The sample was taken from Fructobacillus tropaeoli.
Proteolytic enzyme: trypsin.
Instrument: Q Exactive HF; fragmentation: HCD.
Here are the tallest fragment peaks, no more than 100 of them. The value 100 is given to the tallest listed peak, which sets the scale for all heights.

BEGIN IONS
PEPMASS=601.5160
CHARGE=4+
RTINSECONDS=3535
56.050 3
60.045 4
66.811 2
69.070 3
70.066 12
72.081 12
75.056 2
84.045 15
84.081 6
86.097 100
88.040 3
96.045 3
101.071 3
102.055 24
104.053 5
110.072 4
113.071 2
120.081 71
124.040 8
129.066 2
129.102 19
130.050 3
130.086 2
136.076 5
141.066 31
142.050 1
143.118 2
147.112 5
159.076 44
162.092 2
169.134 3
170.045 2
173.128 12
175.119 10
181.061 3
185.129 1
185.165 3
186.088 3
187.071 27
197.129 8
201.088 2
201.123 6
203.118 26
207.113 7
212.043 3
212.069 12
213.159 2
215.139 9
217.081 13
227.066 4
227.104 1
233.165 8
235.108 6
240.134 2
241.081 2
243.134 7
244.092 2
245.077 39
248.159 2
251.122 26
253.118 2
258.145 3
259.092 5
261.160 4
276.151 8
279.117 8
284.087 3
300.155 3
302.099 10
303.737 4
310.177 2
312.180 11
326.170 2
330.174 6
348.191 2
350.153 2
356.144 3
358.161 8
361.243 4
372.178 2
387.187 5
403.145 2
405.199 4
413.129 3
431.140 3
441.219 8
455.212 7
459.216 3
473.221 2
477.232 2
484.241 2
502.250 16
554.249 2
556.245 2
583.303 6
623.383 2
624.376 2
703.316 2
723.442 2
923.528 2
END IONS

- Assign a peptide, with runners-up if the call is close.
  GEDEIFSLEEFKEM[Oxidation]FDEHR (99%)

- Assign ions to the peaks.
  immonium S = 60.045 | immonium E-H2O = 84.045 | immonium K-NH3 = 84.081 | immonium L/I = 86.097 | immonium D = 88.040 | immonium E = 102.055 | immonium M = 104.053 | immonium H = 110.072 | immonium F = 120.081 | a2 = 159.076 | y1 = 175.119 | y4^3 = 186.088 | b2 = 187.071 | y5^3 = 235.108 | b3-H2O = 284.087 | b3 = 302.099 | y2 = 312.180 | internal IFS = 348.191 | internal DEI = 358.161 | internal LEE = 372.178 | a4 = 403.145 | b4-H2O = 413.129 | b4 = 431.140 | y3 = 441.219 | internal EIFS = 477.232 | y8^2 = 554.249 | y4 = 556.245 | y5 = 703.316

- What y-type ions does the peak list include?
  y1, y2, y3, y4, y5 and y8.

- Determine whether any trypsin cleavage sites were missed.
  Cleavage was missed after K12, for a total of 1.

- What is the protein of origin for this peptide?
  Glutamate--tRNA ligase (gltX, A0ABM9N0E0), residues 298 to 316.